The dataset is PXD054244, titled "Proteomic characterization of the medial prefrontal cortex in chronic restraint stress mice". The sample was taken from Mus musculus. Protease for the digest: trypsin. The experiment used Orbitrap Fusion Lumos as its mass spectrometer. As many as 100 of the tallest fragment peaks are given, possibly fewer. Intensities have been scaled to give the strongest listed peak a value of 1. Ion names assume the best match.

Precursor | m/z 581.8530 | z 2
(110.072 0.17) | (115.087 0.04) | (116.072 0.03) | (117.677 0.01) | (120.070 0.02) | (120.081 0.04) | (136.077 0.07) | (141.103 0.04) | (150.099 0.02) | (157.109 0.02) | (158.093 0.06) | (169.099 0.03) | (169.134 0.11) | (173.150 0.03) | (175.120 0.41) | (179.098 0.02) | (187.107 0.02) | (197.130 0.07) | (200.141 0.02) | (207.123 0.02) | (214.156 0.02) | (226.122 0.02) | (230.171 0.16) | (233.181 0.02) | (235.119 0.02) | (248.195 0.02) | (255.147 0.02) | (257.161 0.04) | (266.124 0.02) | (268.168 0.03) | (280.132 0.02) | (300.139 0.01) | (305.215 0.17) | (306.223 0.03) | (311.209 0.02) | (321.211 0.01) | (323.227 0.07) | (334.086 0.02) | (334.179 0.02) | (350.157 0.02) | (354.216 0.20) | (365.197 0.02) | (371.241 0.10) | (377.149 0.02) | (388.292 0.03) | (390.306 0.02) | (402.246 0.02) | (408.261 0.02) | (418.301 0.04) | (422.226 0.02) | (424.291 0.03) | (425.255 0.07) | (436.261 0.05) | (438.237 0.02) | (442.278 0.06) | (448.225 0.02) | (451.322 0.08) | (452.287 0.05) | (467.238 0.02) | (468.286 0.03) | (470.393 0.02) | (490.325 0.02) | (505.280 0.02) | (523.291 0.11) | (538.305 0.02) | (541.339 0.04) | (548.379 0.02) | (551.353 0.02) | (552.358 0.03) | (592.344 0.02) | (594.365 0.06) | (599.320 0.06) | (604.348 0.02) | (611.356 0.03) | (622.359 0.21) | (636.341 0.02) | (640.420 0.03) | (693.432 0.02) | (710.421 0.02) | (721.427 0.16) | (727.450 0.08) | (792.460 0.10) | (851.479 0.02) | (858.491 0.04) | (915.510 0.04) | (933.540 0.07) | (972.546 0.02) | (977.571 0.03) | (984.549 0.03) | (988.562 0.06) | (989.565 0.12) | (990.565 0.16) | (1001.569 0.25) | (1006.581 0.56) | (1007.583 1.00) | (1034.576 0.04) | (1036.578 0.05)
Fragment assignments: 157.11: y1-H2O; 158.09: y1-NH3; 175.12: y1; 257.16: y2-NH3; 268.17: int VAP; 305.22: whole tag; 354.22: y3-NH3; 371.24: y3; 408.26: a1; 425.26: y4-NH3; 436.26: b1; 442.28: y4; 505.28: b2-H2O; 523.29: b2; 541.34: y5; 594.37: a3; 604.35: b3-H2O; 622.36: b3; 640.42: y6; 693.43: a4; 710.42: y7-NH3; 721.43: b4; 727.45: y7; 792.46: b5
Sequence: (tmtpro)-MSVVAPVR (firm, 99%)
Molecular formula: C45[13C]7H92N12[15N]2O13S | Theoretical neutral mass: 1161.6865 Da | Error: +4.3 ppm | Matched intensity: 32% | Bond coverage: 6 of 7 | Organism: Mus musculus | Measured neutral mass: 1161.691 Da | Order not fixed by the main ion series: P6-V7